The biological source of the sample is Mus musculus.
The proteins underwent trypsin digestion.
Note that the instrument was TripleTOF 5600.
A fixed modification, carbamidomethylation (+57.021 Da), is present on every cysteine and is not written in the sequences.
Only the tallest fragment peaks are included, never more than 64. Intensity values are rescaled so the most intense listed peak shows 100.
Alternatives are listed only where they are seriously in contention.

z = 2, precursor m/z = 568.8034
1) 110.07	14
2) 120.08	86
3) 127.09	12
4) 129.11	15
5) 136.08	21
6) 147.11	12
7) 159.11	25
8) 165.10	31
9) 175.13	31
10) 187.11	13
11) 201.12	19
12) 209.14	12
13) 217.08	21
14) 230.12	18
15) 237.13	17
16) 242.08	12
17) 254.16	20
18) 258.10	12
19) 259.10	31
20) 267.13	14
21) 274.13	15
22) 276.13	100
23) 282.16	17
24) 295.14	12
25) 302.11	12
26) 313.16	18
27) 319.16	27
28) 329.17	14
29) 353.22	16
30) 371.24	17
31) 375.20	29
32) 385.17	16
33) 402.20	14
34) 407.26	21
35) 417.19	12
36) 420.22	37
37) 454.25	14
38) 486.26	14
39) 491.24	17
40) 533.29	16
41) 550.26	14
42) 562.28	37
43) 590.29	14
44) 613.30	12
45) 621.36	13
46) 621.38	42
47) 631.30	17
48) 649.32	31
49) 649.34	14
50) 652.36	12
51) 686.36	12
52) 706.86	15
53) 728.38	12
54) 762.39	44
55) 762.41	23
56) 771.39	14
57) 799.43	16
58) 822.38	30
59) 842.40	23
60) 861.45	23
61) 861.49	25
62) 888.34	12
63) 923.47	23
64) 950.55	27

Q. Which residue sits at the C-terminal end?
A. Lysine [K].

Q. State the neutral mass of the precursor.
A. Taking the proton mass 1.00728 off the m/z and then multiplying by 2 gives 1135.592 Da.

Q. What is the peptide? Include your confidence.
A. FQVLSAATDGK
Est. probability: 99%

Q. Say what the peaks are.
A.
y1: 147.11
y3: 319.16
y4: 420.22
y5: 491.24
y6: 562.28
y7: 649.32
y8: 762.39
b2: 276.13
b3: 375.20
y2-NH3: 187.11
y4-H2O: 402.20
y7-H2O: 631.30
y10-H2O 2+: 486.26
b2-NH3: 259.10
imm(F): 120.08

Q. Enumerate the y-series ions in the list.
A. y1, y3, y4, y5, y6, y7 and y8.

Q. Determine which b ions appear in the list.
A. b2 and b3.

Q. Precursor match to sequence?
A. Theory gives m/z 568.8009; the error is then +4.3 ppm.

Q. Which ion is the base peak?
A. The signal at m/z 276.13 is annotated b2: the first 2 residues (FQ), charge 1+.